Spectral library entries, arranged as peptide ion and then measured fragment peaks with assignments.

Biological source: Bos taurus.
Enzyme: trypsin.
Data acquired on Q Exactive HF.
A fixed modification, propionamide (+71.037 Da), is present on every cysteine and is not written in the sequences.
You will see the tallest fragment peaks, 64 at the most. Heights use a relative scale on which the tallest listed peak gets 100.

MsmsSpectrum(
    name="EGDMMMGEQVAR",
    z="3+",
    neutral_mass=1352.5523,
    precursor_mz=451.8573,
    msms={101.07: (18.3, "immonium Q"), 102.06: (25.2, "a1"), 104.05: (67.9, "immonium M"), 110.07: 27.1, 115.09: 10.5, 120.08: 100.0, 120.09: 10.4, 129.10: 50.0, 130.09: 9.6, 136.08: 26.8, 147.11: 24.0, 157.13: 10.2, 159.08: (14.1, "a2"), 169.10: 7.8, 171.08: 6.9, 173.13: 28.2, 175.12: (81.0, "y1"), 183.11: 7.4, 185.17: 11.7, 187.07: (11.3, "b2"), 187.09: 7.8, 187.14: 11.6, 189.09: 9.6, 199.18: 7.7, 201.12: 16.2, 212.10: 7.3, 215.14: 12.4, 220.76: 7.2, 226.12: 16.1, 228.14: 9.4, 246.16: (28.1, "y2"), 249.12: 14.4, 284.09: (10.7, "b3-H2O"), 302.10: (10.7, "b3"), 303.56: 10.3, 318.11: 8.5, 338.18: 12.0, 339.13: 26.1, 345.22: (26.5, "y3"), 382.20: 10.8, 415.12: (12.1, "b4-H2O"), 433.14: (14.2, "b4"), 456.26: (7.8, "y4-NH3"), 473.28: (40.1, "y4"), 488.18: 10.5, 500.36: 7.6, 564.18: (10.5, "b5"), 602.31: 11.9, 641.36: 9.9, 642.31: 9.8, 659.34: (48.0, "y6"), 685.36: 8.4, 718.32: 21.3, 719.32: 35.9, 720.31: 11.9, 790.38: (10.0, "y7")}
)
Probability correct: 99%

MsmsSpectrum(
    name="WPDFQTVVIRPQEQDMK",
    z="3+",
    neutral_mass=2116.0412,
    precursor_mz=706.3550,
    msms={147.11: (21.9, "y1"), 159.09: (70.5, "immonium W"), 169.10: 4.7, 170.06: 100.0, 175.12: 9.3, 185.09: (5.9, "internal PD-CO"), 193.10: 10.0, 201.12: (8.8, "internal TV"), 213.09: (14.5, "internal PD"), 221.09: 14.4, 227.10: 6.6, 229.12: 5.0, 239.12: 10.5, 256.14: (4.8, "a2"), 278.15: (68.8, "y2"), 331.20: 5.3, 360.15: (9.5, "internal PDF"), 364.13: 23.7, 382.14: 10.5, 488.21: (8.7, "internal PDFQ"), 489.28: 8.3, 511.75: 9.7, 521.24: (5.2, "y4"), 555.26: 30.5, 572.79: (4.9, "y9²⁺"), 604.30: 5.6, 622.32: (13.9, "y10²⁺"), 638.65: 5.2, 639.32: 5.8, 644.32: (19.5, "y16³⁺"), 668.34: 7.1, 671.86: (11.7, "y11²⁺"), 701.01: 6.3, 722.38: (32.1, "y12²⁺"), 754.34: 9.5, 777.90: (10.1, "y13-NH3²⁺"), 778.39: 8.4, 786.42: (16.4, "y13²⁺"), 786.91: 15.1, 827.41: 5.3, 834.39: 7.6, 859.95: (29.8, "y14²⁺"), 867.43: 5.1, 875.39: (14.1, "y7"), 908.95: (5.4, "y15-NH3²⁺"), 917.46: (28.3, "y15²⁺"), 920.45: (11.9, "b15²⁺"), 949.43: 8.9, 957.48: (8.9, "y16-NH3²⁺"), 964.99: 4.9, 965.99: (55.7, "y16²⁺"), 1022.50: 14.5, 1031.49: (7.7, "y8"), 1065.55: 7.4, 1079.52: 24.2, 1144.57: (10.4, "y9"), 1166.61: 9.2, 1243.65: (14.6, "y10"), 1295.68: 5.0, 1342.71: (7.8, "y11"), 1441.75: 7.4, 1443.76: (9.2, "y12"), 1556.74: 7.0, 1653.81: 8.0}
)
Probability correct: 99%

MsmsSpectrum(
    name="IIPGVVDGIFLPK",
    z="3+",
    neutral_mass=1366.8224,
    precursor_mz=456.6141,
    msms={102.06: 9.3, 110.07: 12.3, 120.08: (34.5, "immonium F"), 129.10: (29.3, "y1-H2O"), 130.09: (10.8, "y1-NH3"), 136.08: 10.5, 143.12: 14.8, 147.11: (19.6, "y1"), 155.08: (51.5, "internal PG"), 159.09: 11.4, 175.12: 11.8, 185.17: 31.9, 197.13: 11.4, 199.18: (73.2, "a2"), 213.16: 7.9, 215.10: (9.7, "internal VD"), 215.14: 11.0, 226.16: (21.0, "y2-H2O"), 227.18: (21.5, "b2"), 243.13: 10.1, 244.17: (100.0, "y2"), 254.15: (57.3, "internal PGV"), 260.20: 8.5, 286.14: (13.9, "internal DGI"), 303.56: 8.5, 310.21: 9.5, 325.95: 6.8, 350.17: 8.0, 353.22: (18.2, "internal PGVV"), 357.25: (9.7, "y3"), 433.21: 11.6, 452.32: (7.2, "a5"), 458.25: 7.4, 468.25: (14.3, "internal PGVVD"), 480.32: (11.1, "b5"), 504.32: (35.2, "y4"), 670.40: 12.4, 699.34: 18.0, 789.45: (26.5, "y7"), 1136.86: 7.1}
)
Probability correct: 99%